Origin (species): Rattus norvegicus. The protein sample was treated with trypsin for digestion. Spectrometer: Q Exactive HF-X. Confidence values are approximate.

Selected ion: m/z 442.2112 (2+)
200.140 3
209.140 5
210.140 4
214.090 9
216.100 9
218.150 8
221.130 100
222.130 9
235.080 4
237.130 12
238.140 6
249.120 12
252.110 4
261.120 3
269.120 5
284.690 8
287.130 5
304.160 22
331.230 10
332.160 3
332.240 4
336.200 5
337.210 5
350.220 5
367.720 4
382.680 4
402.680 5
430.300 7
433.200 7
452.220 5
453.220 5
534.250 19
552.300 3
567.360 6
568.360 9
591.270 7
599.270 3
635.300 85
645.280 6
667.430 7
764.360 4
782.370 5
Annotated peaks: 304.160: y2 +ER | 433.200: y3 +E | 534.250: y4 +T | 635.300: y5 +T | 782.370: y6 +F | 249.120: b2 +TF | 287.130: y2-17 | 764.360: y6-18 | 382.680: y6-18(2+) | 332.160: b3-18 | 221.130: a2
Peptide call: TFTTEER [99%]
Mods: none
Precursor error: -0.5 ppm
Cleavages seen: 5 of 6
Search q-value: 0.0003
Protein match: 2-oxoadipate dehydrogenase complex component E1 (Dhtkd1, Q4KLP0)
Species: Rattus norvegicus
Order taken from the database: E6-R7